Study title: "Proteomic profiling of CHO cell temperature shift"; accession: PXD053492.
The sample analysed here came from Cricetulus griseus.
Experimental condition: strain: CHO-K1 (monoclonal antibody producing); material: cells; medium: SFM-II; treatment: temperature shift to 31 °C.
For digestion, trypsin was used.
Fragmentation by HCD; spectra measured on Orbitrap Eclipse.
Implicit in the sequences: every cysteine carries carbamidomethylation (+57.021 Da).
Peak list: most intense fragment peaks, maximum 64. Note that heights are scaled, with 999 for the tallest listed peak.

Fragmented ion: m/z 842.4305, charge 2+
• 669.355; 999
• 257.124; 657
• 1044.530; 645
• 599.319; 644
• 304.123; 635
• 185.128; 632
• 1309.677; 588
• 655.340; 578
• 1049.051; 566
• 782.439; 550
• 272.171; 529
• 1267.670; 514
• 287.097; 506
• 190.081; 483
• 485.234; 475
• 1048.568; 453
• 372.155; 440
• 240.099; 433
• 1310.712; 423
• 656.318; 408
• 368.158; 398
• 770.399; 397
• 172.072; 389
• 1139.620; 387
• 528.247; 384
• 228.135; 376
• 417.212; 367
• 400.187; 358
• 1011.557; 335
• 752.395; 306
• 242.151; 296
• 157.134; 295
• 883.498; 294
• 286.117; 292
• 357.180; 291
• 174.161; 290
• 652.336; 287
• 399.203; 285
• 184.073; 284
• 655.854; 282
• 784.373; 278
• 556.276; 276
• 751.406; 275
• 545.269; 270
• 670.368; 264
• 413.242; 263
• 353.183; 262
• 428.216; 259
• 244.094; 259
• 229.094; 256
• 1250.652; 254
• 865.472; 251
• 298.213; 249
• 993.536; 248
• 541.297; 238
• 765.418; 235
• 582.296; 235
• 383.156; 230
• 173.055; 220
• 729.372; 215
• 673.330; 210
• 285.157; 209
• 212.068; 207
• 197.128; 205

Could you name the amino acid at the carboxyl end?
N (asparagine).

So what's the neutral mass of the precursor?
Take the m/z, subtract 1.00728, multiply what remains by 2, and you get 1682.846 Da.

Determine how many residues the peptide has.
It contains 15 residues.

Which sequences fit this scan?
LAIDQQLTQQQLNGN
Confidence: 99%

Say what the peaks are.
157.134,a2
172.072,y2-H2O
173.055,y2-NH3
185.128,b2
190.081,y2
228.135,int. LN
242.151,int. QL
244.094,int. DQ
257.124,int. QQ
285.157,int. LNG
286.117,y3-H2O
287.097,y3-NH3
298.213,b3
304.123,y3
357.180,int. IDQ
372.155,int. DQQ
399.203,y4-H2O
400.187,y4-NH3
413.242,b4
417.212,y4
428.216,int. AIDQ
485.234,int. IDQQ
528.247,y5-NH3
541.297,b5
545.269,y5
652.336,b6-NH3
669.355,b6
673.330,y6
765.418,b7-NH3
782.439,b7
784.373,y7-NH3
865.472,b8-H2O
883.498,b8
993.536,b9-H2O
1011.557,b9
1139.620,b10
1250.652,b11-NH3
1267.670,b11